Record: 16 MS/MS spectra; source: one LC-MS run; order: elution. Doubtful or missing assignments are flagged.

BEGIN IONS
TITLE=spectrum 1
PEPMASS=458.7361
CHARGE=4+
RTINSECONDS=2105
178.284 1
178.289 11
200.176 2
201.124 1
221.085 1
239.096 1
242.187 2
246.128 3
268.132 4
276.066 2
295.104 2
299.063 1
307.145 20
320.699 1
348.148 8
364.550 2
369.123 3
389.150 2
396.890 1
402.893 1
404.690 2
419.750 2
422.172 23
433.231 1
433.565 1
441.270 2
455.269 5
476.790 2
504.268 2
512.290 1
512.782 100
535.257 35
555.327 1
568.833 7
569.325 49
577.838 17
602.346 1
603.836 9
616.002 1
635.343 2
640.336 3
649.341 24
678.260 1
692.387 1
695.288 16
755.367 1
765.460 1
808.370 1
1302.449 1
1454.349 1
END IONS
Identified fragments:
  268.132 y4^2
  276.066 internal-DC[Carbamidomethyl]
  307.145 y2
  320.699 b5^2
  348.148 y5^2
  389.150 internal-DLC[Carbamidomethyl]
  404.690 y6^2
  419.750 b7^2
  422.172 y3
  433.231 b11^3
  433.565 b11^3+i
  455.269 b8^2
  504.268 b9-17^2
  512.782 b9^2
  535.257 y4
  569.325 b10^2
  640.336 b11-18^2
  649.341 b11^2
  678.260 y5-17
  695.288 y5
  808.370 y6
Match: RLE[Methyl]ARPTADLC[Carbamidomethyl]IDC[Carbamidomethyl]K
Reliability: about even, 45%
Other contenders: RLEAR[Methyl]PTADLC[Carbamidomethyl]IDC[Carbamidomethyl]K (less likely, 20%); R[Methyl]LEARPTADLC[Carbamidomethyl]IDC[Carbamidomethyl]K (less likely, 20%); none of these (less likely, 15%)
From protein: RNA polymerase-binding transcription factor DksA (dksA, P0ABS3)
Neutral mass: 1830.915 Da

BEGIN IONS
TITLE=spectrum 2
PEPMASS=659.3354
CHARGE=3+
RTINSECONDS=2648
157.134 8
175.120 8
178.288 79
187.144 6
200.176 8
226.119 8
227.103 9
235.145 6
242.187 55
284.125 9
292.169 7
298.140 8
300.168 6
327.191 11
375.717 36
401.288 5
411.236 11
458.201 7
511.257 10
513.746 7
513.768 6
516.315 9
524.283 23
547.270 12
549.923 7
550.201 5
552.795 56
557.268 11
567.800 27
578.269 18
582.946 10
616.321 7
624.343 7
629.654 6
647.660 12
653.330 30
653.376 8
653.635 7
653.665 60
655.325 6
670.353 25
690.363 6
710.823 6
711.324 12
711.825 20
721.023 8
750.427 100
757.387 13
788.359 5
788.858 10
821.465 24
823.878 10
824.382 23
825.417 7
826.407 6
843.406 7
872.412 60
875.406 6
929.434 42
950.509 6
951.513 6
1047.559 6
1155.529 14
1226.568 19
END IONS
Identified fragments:
  175.120 y1
  227.103 internal-PE
  284.125 internal-GPE
  298.140 internal-PEA
  327.191 y5^2
  375.717 y6^2
  401.288 y3
  411.236 y7^2
  458.201 b4
  513.746 b10^2
  516.315 y4
  524.283 y9^2
  552.795 y10^2
  557.268 b5
  578.269 b11^2
  616.321 y17^3
  653.330 precursor-18^3
  653.376 y5
  653.665 precursor-17^3
  670.353 b6
  750.427 y6
  757.387 b7
  788.359 b15^2
  788.858 b15^2+i
  821.465 y7
  872.412 b8
  929.434 b9
  950.509 y8
  951.513 y8+i
  1047.559 y9
  1155.529 b11
  1226.568 b12
Match: ERGDVISDGPEAPHDILR
Reliability: almost certain, 98%
Other contenders: none close
Monoisotopic mass: 1974.9759 Da
Mass error: +4.3 ppm
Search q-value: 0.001
From protein: DNA-directed RNA polymerase subunit beta' (rpoC, P0A8T8)
Neutral mass: 1974.984 Da
Specificity: one end was not made by the enzyme

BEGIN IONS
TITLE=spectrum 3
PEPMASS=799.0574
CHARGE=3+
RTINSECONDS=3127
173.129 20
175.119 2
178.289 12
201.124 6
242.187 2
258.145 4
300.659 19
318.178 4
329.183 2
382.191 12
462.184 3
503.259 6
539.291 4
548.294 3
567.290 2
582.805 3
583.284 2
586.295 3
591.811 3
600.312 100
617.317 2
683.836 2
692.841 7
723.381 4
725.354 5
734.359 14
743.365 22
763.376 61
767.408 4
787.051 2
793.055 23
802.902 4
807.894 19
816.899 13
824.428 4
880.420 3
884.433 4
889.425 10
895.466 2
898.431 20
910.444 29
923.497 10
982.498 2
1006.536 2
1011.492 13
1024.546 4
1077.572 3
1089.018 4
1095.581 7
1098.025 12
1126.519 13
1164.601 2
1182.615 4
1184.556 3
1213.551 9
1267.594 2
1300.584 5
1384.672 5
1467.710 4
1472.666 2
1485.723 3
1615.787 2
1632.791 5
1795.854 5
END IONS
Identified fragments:
  173.129 a2
  175.119 y1
  201.124 b2
  258.145 b3
  300.659 y5^2
  318.178 y2
  329.183 b4
  382.191 y6^2
  503.259 y4
  539.291 b12-18^2
  548.294 b12^2
  582.805 b13-18^2
  583.284 y5-17
  591.811 b13^2
  600.312 y5
  683.836 b15-18^2
  692.841 b15^2
  734.359 b16-18^2
  743.365 b16^2
  763.376 y6
  767.408 b8
  793.055 precursor-18^3
  807.894 b17-18^2
  816.899 b17^2
  824.428 b9
  889.425 b18-18^2
  898.431 b18^2
  910.444 y7
  923.497 b10
  1006.536 b11-18
  1011.492 y8
  1024.546 b11
  1077.572 b12-18
  1089.018 y21-18^2
  1095.581 b12
  1098.025 y21^2
  1126.519 y9
  1164.601 b13-18
  1182.615 b13
  1213.551 y10
  1300.584 y11
  1384.672 b15
  1467.710 b16-18
  1472.666 y13
  1485.723 b16
  1632.791 b17
  1795.854 b18
Match: SIGATTHVGVTASSDTFYPGQE[Methyl]R
Reliability: highly likely, 90%
Other contenders: none close
Monoisotopic mass: 2394.1452 Da
Mass error: +2.2 ppm
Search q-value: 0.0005
From protein: Uridine phosphorylase (udp, P12758)
Neutral mass: 2394.150 Da

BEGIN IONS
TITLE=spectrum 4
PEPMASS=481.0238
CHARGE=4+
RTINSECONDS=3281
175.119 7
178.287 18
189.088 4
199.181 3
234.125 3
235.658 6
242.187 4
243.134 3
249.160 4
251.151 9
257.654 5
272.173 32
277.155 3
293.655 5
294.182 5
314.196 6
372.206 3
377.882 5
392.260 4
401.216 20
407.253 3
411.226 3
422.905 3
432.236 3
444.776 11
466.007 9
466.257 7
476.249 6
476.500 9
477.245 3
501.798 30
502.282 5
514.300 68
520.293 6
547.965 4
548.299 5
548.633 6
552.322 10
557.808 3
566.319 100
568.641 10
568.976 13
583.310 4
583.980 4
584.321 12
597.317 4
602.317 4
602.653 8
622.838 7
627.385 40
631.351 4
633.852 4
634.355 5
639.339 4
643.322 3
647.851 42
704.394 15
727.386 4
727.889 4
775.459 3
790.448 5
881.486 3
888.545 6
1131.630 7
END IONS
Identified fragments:
  175.119 y1
  243.134 internal-IE
  249.160 internal-YL-28
  251.151 b2
  257.654 y4^2
  272.173 y2
  277.155 internal-YL
  314.196 y5^2
  377.882 b10^3
  401.216 y3
  407.253 b3
  432.236 b11^3
  444.776 b8^2
  501.798 b9^2
  514.300 y4
  557.808 b10-17^2
  566.319 b10^2
  627.385 y5
  639.339 b11-17^2
  647.851 b11^2
  704.394 b12^2
  775.459 b7
  790.448 y6
  888.545 b8
  1131.630 b10
Match: IHRPTIGLNEYLIEPR
Reliability: almost certain, 99%
Other contenders: none close
Monoisotopic mass: 1920.0581 Da
Mass error: +4.1 ppm
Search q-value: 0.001
From protein: Stress response kinase A (srkA, Q8X8H9)
Neutral mass: 1920.066 Da
Specificity: one end was not made by the enzyme

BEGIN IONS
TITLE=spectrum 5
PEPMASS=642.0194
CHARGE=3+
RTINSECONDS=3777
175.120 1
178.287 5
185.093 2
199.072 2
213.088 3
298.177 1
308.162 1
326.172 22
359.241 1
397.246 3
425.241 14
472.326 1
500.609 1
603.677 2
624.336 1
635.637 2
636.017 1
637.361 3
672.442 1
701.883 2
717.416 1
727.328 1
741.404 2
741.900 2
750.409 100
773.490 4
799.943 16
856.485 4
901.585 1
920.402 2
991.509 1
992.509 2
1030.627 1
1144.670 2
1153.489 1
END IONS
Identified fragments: none made
Match: no confident match
Neutral mass: 1923.036 Da

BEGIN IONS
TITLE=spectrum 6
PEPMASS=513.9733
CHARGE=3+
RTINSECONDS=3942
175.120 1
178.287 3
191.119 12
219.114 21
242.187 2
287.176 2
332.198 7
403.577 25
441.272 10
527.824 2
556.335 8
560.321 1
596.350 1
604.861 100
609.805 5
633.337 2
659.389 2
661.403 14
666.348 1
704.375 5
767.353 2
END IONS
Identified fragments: none made
Match: unassigned
Neutral mass: 1538.898 Da

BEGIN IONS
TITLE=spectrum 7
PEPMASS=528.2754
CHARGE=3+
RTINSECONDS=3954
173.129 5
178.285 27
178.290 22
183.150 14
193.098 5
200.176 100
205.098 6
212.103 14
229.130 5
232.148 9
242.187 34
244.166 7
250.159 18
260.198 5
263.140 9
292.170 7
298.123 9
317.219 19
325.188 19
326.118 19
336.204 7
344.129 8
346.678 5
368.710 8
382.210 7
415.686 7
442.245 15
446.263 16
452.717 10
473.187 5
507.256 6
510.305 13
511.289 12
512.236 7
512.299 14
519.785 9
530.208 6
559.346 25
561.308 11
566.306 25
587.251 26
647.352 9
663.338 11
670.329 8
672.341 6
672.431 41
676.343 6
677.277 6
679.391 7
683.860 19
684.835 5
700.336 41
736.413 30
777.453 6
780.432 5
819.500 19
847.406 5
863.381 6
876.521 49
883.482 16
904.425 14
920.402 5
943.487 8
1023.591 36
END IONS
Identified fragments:
  244.166 y2
  325.188 internal-T[Dehydrated]LAG
  368.710 y7^2
  442.245 y8^2
  566.306 y5
  587.251 b6
  670.329 b13^2
  672.341 a7
  679.391 y6
  700.336 b7
  736.413 y7
  847.406 b8
  883.482 y8
  904.425 b9
Match: M[Oxidation]DT[Dehydrated]LAGIFGIGQHPK
Reliability: less likely, 20%
Other contenders: M[Oxidation]D[Dehydrated]TLAGIFGIGQHPK (less likely, 20%); none of these (about even, 60%)
Neutral mass: 1581.804 Da

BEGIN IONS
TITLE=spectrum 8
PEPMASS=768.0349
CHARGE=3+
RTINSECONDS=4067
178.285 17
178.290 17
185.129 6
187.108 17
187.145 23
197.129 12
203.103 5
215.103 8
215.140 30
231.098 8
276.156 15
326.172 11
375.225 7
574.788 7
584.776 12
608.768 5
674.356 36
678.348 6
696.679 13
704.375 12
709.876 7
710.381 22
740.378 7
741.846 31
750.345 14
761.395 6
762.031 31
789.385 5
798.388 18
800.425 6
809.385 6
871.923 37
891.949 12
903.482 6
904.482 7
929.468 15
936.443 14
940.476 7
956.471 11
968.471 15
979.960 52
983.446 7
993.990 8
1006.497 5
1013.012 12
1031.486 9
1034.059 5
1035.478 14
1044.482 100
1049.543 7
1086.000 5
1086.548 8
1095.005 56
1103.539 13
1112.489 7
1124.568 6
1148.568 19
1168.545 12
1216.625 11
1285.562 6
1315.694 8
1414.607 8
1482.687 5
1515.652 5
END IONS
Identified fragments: none made
Match: unassigned
Neutral mass: 2301.083 Da

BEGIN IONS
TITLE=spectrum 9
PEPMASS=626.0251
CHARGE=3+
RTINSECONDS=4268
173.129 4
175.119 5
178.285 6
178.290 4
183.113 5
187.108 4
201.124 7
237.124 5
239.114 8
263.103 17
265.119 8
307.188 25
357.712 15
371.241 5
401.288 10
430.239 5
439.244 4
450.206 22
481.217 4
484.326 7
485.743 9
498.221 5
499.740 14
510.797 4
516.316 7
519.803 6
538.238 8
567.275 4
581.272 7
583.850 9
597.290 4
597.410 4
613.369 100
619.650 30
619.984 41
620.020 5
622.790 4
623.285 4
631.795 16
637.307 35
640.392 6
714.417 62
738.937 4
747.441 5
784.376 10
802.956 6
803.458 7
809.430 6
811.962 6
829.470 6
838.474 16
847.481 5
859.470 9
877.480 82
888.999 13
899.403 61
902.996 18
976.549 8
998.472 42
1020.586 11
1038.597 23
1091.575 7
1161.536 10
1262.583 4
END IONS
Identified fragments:
  175.119 y1
  183.113 b2
  371.241 y3
  484.326 y4
  498.221 b5
  510.797 y10-18^2
  519.803 y10^2
  583.850 y11^2
  597.290 b6
  597.410 y5
  620.020 precursor-18^3
  640.392 y12^2
  747.441 y14^2
  802.956 b16^2
  803.458 b16^2+i
  811.962 y15^2
  838.474 b8
  847.481 y16^2
  888.999 y17^2
  1020.586 y10-18
  1038.597 y10
Match: VT[Dehydrated]AEDVLKPGTADILVPR
Reliability: more likely than not, 75%
Other contenders: VTAE[Dehydrated]DVLKPGTADILVPR (less likely, 10%); none of these (less likely, 15%)
From protein: DNA-directed RNA polymerase subunit beta' (rpoC, P0A8T8)
Neutral mass: 1875.053 Da

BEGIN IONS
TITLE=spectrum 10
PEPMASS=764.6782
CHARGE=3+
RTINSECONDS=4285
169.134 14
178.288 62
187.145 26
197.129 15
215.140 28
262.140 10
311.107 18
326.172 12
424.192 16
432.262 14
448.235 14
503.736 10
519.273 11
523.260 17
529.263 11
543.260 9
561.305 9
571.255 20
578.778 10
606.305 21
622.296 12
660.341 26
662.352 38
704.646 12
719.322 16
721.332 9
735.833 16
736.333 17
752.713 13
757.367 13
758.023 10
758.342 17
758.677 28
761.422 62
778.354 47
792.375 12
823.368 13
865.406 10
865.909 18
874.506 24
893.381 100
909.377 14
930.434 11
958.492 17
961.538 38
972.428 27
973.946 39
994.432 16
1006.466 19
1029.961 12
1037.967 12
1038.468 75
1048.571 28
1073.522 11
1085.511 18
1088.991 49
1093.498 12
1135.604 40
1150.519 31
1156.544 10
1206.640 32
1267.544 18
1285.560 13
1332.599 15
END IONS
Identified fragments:
  311.107 b2
  424.192 b3
  448.235 y4
  503.736 y10^2
  519.273 y5
  523.260 b4
  606.305 y6
  721.332 y7
  758.342 precursor-18^3
  758.677 precursor-18^3+i
  778.354 y8
  823.368 b7
  893.381 y9
  930.434 b9-64
  994.432 b9
  1006.466 y10
  1093.498 y11
  1150.519 y12
  1267.544 b12-18
  1285.560 b12
Match: YM[Oxidation]LVDGQGNFGSIDGDSAAAMR via the M+1 peak
Reliability: almost certain, 99%
Other contenders: none close
Monoisotopic mass: 2289.9994 Da
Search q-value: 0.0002
From protein: DNA gyrase subunit A (gyrA, P0AES4)
Neutral mass: 2291.013 Da (M+1 peak)

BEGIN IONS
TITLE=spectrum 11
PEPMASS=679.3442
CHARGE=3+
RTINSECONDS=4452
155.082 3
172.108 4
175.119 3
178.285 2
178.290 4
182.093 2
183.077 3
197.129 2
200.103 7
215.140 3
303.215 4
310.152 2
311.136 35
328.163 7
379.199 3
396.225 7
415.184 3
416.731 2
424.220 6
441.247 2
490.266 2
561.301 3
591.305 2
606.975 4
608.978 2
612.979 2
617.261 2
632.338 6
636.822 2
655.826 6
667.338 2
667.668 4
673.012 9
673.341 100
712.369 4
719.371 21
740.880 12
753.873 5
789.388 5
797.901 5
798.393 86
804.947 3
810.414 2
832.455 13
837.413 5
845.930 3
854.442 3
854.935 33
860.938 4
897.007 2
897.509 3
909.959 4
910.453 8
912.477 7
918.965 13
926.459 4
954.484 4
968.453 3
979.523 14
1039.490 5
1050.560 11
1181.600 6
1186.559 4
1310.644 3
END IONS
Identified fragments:
  172.108 a2
  175.119 y1
  182.093 b2-18
  183.077 b2-17
  200.103 b2
  303.215 y2
  310.152 b3-18
  311.136 b3-17
  328.163 b3
  415.184 internal-N[Deamidated]GLE
  416.731 y7^2
  424.220 b4-17
  441.247 b4
  490.266 y8^2
  561.301 y4
  591.305 y10^2
  612.979 y16^3
  632.338 y5
  655.826 y11^2
  673.341 precursor-18^3
  712.369 y12^2
  719.371 y6
  740.880 y13^2
  789.388 y14-18^2
  798.393 y14^2
  832.455 y7
  837.413 b8-18
  845.930 y15-18^2
  854.935 y15^2
  909.959 y16-18^2
  910.453 y16-17^2
  918.965 y16^2
  954.484 y17^2
  968.453 b9-18
  979.523 y8
  1039.490 b10-18
  1050.560 y9
  1181.600 y10
  1186.559 b11-18
  1310.644 y11
Match: QAQIN[Deamidated]GLEMAFLSAEEKR
Reliability: almost certain, 99%
Other contenders: none close
Monoisotopic mass: 2035.0044 Da
Mass error: +3.1 ppm
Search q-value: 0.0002
From protein: Adenosine deaminase (add, P22333)
Neutral mass: 2035.011 Da

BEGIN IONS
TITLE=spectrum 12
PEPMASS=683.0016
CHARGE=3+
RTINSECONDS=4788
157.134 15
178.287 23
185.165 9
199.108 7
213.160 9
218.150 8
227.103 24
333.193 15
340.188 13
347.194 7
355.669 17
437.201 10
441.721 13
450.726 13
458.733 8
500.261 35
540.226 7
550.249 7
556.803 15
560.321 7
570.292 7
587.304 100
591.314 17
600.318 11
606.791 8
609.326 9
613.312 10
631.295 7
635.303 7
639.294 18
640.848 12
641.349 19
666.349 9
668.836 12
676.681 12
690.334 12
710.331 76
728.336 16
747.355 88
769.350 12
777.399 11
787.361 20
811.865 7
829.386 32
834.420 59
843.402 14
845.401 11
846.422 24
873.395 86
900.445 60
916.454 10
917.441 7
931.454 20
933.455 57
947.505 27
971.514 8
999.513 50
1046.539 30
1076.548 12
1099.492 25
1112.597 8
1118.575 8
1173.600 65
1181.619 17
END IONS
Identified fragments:
  199.108 internal-PE-28
  227.103 internal-PE
  333.193 y2
  340.188 internal-PEL
  355.669 b6^2
  437.201 b7^2
  540.226 b4
  550.249 b9^2
  587.304 y10^2
  606.791 b10^2
  635.303 b11^2
  639.294 b5
  668.836 y11^2
  710.331 b6
  777.399 y6
  834.420 y7
  845.401 a7
  873.395 b7
  947.505 y8
  1076.548 y9
  1099.492 b9
  1173.600 y10
Match: HLEC[Carbamidomethyl]VAYPELGMEAIWK via the M+1 peak
Reliability: almost certain, 99%
Other contenders: none close
Monoisotopic mass: 2044.9751 Da
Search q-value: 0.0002
From protein: Fumarate hydratase class I, anaerobic (fumB, P14407)
Neutral mass: 2045.983 Da (M+1 peak)

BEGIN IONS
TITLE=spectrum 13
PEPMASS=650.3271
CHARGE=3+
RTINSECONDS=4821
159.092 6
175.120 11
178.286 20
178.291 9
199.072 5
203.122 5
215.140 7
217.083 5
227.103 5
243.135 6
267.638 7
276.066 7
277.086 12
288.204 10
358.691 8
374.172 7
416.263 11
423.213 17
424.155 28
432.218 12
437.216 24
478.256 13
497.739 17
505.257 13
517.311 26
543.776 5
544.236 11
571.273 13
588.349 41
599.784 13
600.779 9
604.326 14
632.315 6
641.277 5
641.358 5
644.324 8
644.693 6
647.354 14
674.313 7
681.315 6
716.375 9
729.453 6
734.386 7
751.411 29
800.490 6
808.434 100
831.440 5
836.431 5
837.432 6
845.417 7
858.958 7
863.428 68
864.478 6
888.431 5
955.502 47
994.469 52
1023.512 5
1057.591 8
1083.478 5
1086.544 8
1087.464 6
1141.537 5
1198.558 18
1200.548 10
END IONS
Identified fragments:
  175.120 y1
  199.072 internal-SE-18
  217.083 internal-SE
  267.638 b5^2
  288.204 y2
  358.691 b7-18^2
  416.263 y3
  423.213 b8-18^2
  432.218 b8^2
  437.216 b4
  478.256 y8^2
  497.739 b9^2
  517.311 y4
  543.776 y9^2
  571.273 b10^2
  588.349 y5
  599.784 b11^2
  644.324 precursor-18^3
  647.354 b6
  681.315 b12^2
  716.375 b7-18
  734.386 b7
  751.411 y6
  808.434 y7
  845.417 b8-18
  863.428 b8
  955.502 y8
  994.469 b9
  1086.544 y9
  1141.537 b10
  1198.558 b11
Match: HAEVPLSEMFGYATQLR
Reliability: almost certain, 99%
Other contenders: none close
Monoisotopic mass: 1947.9513 Da
Mass error: +4.2 ppm
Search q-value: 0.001
From protein: Elongation factor G (fusA, P0A6N0)
Neutral mass: 1947.959 Da
Specificity: one end was not made by the enzyme

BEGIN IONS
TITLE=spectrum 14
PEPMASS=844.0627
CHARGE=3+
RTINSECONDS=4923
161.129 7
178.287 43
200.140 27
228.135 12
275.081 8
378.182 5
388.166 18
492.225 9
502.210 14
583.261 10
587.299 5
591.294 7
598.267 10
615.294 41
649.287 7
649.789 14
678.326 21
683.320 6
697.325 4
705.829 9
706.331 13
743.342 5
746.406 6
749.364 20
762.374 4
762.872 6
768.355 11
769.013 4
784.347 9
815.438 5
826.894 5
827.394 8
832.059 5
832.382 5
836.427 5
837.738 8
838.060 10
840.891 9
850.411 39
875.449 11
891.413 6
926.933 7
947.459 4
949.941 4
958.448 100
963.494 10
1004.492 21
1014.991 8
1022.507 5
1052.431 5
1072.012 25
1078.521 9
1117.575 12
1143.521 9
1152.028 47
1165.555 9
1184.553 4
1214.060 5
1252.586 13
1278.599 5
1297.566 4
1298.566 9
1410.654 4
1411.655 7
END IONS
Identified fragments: none made
Match: unknown
Neutral mass: 2529.166 Da

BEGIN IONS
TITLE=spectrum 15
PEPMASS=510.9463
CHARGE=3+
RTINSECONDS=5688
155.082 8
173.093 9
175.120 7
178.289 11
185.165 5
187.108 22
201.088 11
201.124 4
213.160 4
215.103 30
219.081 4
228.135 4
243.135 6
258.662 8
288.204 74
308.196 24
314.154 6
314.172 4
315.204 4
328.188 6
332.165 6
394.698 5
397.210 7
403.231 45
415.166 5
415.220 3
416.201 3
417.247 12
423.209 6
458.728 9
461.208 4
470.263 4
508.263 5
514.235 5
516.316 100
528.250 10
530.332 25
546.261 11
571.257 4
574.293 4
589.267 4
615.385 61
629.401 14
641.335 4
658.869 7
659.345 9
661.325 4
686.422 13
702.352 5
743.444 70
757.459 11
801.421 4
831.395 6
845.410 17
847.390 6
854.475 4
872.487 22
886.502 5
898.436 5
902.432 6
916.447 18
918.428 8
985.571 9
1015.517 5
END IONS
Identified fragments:
  175.120 y1
  185.165 internal-VL-28
  187.108 a2
  201.124 internal-IS
  213.160 internal-VL
  215.103 b2
  219.081 internal-SM
  228.135 internal-GAV
  243.135 internal-LE
  258.662 y4^2
  288.204 y2
  308.196 y5^2
  314.154 internal-ISM-18
  328.188 b3
  332.165 internal-ISM
  397.210 b4-18
  403.231 y3
  415.220 b4
  461.208 internal-SMLE
  516.316 y4
  528.250 b5-18
  546.261 b5
  615.385 y5
  641.335 b6-18
  658.869 y12^2
  659.345 b6
  686.422 y6
  743.444 y7
  845.410 b8
  854.475 y8-18
  872.487 y8
  898.436 b9-18
  916.447 b9
  985.571 y9
  1015.517 b10
Match: AE[Methyl]ISMLEGAVLDIR
Reliability: highly likely, 85%
Other contenders: none of these (less likely, 15%)
Monoisotopic mass: 1529.8123 Da
Mass error: +3.1 ppm
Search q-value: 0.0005
From protein: Glutathione S-transferase class-mu 26 kDa isozyme (P08515)
Neutral mass: 1529.817 Da

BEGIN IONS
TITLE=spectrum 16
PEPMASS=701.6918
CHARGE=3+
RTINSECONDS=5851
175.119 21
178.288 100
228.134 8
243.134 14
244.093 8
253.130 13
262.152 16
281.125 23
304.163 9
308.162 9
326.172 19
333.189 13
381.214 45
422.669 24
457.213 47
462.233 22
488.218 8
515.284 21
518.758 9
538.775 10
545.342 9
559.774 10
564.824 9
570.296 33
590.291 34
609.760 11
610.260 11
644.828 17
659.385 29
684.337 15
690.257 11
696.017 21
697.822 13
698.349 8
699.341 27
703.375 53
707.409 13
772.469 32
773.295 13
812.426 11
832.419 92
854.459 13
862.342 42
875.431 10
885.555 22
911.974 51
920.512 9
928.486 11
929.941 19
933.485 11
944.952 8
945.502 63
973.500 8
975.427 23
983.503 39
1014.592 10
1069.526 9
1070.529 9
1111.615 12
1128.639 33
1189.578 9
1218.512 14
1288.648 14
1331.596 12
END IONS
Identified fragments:
  175.119 y1
  253.130 a2
  281.125 b2
  304.163 y2
  422.669 b7-18^2
  488.218 b8^2
  545.342 y4
  564.824 y9^2
  609.760 b10^2
  610.260 b10^2+i
  659.385 y5
  690.257 b5
  696.017 precursor-17^3
  707.409 y12^2
  772.469 y6
  773.295 b6-18
  854.459 y14^2
  862.342 b7
  885.555 y7
  911.974 y15^2
  975.427 b8
  983.503 y16^2
  1014.592 y8
  1111.615 y9-17
  1128.639 y9
  1218.512 b10
  1331.596 b11
Match: HE[Methyl]DMYTAINELINKLER
Reliability: highly likely, 90%
Other contenders: none close
Monoisotopic mass: 2102.0466 Da
Mass error: +3.3 ppm
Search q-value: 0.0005
From protein: Ribosome-associated factor Y (yfiA, P0AD51)
Neutral mass: 2102.054 Da

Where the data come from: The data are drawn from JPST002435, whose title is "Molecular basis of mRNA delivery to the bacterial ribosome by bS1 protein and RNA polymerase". The material is from Escherichia coli. Proteolysis was carried out with trypsin. Spectra from Orbitrap Fusion Lumos, fragmentation method HCD.